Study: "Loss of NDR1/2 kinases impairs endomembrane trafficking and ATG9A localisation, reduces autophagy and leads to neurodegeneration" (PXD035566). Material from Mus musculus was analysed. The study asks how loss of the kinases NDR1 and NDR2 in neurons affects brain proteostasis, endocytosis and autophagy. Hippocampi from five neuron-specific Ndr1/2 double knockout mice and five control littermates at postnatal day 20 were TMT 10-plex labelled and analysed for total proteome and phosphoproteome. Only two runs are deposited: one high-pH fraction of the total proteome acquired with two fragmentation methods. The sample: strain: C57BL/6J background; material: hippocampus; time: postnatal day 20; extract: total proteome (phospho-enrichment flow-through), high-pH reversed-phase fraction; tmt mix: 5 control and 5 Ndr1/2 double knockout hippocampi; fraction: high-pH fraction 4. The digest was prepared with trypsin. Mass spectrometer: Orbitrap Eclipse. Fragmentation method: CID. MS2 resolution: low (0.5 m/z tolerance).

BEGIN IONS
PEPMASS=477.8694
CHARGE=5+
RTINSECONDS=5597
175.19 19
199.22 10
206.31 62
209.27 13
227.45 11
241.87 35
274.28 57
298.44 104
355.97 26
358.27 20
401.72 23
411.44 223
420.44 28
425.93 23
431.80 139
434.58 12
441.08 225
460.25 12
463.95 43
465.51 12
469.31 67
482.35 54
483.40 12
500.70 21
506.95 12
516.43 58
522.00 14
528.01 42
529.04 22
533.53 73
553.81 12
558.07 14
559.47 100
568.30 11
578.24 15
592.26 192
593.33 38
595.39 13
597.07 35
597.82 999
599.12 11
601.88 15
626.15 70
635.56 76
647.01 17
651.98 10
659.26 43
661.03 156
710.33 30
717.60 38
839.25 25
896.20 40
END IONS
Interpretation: [TMT6plex]-GQLRLEQEHLLEDIAHVR
How sure: confident, 99%
PTMs: a TMT 6/10/11-plex tag on the N-terminus
Chemical formula: C101[13C]4H174N31[15N]O31
Calculated mass: 2384.3127 Da
Explained intensity: 73%
Measured neutral mass: 2384.311 Da
Order not shown by the fragments: G1-E6, E8-H9, V17-R18
Peaks accounted for: y3^2 (206.31), y4^2 (241.87), y2 (274.28), y5^2 (298.44), y3 (411.44), y7^2 (420.44), b9^3 (441.08), b6^2 (463.95), y4 (482.35), y4 M+1 (483.40), b7^2 (528.01), y9^2 (533.53), b12^3 (559.47), b8^2 or b13-NH3^3 (592.26), b13^3 (597.82), b9^2 (661.03), y6 (710.33), b10^2 (717.60), b13^2 (896.20)